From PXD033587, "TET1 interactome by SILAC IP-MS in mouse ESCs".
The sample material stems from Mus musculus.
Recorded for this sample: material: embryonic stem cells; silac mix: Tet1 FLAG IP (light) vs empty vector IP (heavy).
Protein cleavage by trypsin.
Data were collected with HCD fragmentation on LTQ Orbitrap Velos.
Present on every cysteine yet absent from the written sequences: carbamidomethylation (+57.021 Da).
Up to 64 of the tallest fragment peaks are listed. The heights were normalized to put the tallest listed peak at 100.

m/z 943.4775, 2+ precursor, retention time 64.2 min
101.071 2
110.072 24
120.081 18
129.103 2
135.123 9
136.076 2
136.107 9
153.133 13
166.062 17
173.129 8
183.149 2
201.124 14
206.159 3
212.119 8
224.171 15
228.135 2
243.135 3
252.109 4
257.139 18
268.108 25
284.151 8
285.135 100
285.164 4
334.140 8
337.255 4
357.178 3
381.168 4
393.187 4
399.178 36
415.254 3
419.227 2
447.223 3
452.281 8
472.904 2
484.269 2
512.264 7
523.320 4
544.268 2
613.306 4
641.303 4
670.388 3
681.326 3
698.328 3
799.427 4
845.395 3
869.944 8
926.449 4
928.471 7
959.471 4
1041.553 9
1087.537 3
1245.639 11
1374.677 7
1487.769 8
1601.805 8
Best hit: FHNLEGFLEEFADIAK(+6.02)
Assignment confidence: firm
Mods: a heavy SILAC label on K16
Chemical formula: C82[13C]6H126N20O26
Calculated monoisotopic mass: 1884.9353 Da
Matched intensity: 77%
Backbone bonds with an ion: 15 of 15
Source protein: Chromodomain-helicase-DNA-binding protein 4 (Chd4, Q6PDQ2)
Position in protein: 917-932
Organism: Mus musculus
Neutral mass: 1884.940 Da
Interpreted peaks:
mz,ion
285.135,b2
399.178,b3
110.072,immonium H
257.139,a2
120.081,immonium F
224.171,y2
153.133,y1
1245.639,y11
135.123,y1-H2O
136.107,y1-NH3
1041.553,y9
334.140,EGF internal
1487.769,y13
1601.805,y14
869.944,y15^2+
452.281,y4
928.471,y8
512.264,b4
1374.677,y12
252.109,HN internal
337.255,y3
641.303,b5
613.306,a5
523.320,y5
799.427,y7
381.168,b3-H2O
670.388,y6
698.328,b6
357.178,NLE internal
447.223,LEGF internal
206.159,y2-H2O
845.395,b7
243.135,LE internal
1087.537,b9
544.268,b9^2+
484.269,a4
228.135,NL internal